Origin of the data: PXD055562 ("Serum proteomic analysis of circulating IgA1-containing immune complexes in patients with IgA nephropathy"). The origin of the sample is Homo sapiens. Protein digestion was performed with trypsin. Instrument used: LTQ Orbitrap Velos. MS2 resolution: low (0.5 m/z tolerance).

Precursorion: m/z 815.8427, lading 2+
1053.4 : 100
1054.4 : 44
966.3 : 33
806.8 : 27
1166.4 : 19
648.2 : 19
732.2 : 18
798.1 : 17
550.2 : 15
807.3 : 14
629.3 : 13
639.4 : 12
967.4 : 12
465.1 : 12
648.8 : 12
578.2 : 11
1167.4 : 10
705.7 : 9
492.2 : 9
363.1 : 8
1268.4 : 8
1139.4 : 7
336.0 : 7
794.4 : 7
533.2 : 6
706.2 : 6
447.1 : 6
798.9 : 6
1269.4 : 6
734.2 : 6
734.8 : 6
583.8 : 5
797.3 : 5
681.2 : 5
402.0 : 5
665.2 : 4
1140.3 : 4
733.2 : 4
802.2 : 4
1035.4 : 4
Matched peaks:
  363.1 y3+ +TSR
  492.2 y4+ +E
  629.3 y5+ +H
  732.2 y6+ +C
  966.3 y8+ +FS
  1053.4 y9+ +S
  1166.4 y10+ +I
  583.8 y10++
  648.8 y11++ +E
  705.7 y12++ +D
  734.2 y13++ +G
  336.0 b3+ +YGD
  465.1 b4+ +E
  578.2 b5+ +I
  665.2 b6+ +S
  1139.4 b10+
  1268.4 b11+ +E
  802.2 y7-NH3+
  1035.4 y9-H2O+
  639.4 y11-H2O++
  447.1 b4-H2O+
  794.4 b7-H2O+
  550.2 a5+
  806.8 prec-H2O++
  733.2 y6+ iso1
  967.4 y8+ iso1
  1054.4 y9+ iso1
  1140.3 b10+ iso1
  1167.4 y10+ iso1
  1269.4 b11+ iso1
Interpretation: YGDEISFSCHETSR
Estimated confidence: 0.99
Could also be: none close
Mods: none
Chemical formula: C68H99N19O26S
Precursor mass error: -1.3 ppm
Share of listed intensity explained: 83%
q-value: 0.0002
Protein: C4b-binding protein alpha chain (C4BPA, P04003)
Residues: 391-404
Precursor neutral mass: 1629.671 Da